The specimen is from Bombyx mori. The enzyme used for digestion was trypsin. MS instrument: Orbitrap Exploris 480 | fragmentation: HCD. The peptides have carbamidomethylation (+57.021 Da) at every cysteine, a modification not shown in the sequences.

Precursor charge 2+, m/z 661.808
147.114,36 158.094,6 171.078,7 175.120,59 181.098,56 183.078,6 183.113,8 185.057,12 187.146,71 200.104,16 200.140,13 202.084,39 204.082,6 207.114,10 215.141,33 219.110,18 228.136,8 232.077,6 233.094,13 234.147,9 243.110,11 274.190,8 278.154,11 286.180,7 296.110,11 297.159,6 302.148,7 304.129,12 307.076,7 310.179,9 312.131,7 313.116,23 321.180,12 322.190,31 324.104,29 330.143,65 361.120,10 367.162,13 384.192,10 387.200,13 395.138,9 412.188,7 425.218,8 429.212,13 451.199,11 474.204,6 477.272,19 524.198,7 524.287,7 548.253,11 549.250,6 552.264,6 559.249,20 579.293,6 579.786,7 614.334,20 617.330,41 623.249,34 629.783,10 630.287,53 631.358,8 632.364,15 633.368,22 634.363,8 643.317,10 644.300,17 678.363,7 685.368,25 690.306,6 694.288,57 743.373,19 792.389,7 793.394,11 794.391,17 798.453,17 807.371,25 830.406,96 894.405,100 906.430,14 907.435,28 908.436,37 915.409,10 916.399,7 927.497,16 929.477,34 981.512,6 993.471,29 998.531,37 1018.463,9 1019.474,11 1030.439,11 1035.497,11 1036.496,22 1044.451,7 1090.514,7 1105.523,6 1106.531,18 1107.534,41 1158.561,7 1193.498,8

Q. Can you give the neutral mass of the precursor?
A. Neutral mass = 2 × (m/z − 1.00728) = 1321.601 Da.

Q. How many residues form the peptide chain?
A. Residues: 12.

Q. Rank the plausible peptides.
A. SNQVSIAGDM[Oxidation]ER
Posterior probability: 0.99

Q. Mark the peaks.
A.
175.120,y1
451.199,y3
623.249,y5
694.288,y6
807.371,y7
894.405,y8
993.471,y9
202.084,b2
330.143,b3
429.212,b4
158.094,y1-NH3
387.200,y3-CH4SO
559.249,y5-CH4SO
630.287,y6-CH4SO
743.373,y7-CH4SO
830.406,y8-CH4SO
929.477,y9-CH4SO
552.264,y10-H2O++
185.057,b2-NH3
312.131,b3-H2O
313.116,b3-NH3
412.188,b4-NH3
302.148,a3

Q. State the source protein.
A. SAM domain-containing protein (A0A8R2G9B1), residues 189 to 200.

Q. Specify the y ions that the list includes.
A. y1, y3, y5, y6, y7, y8 and y9.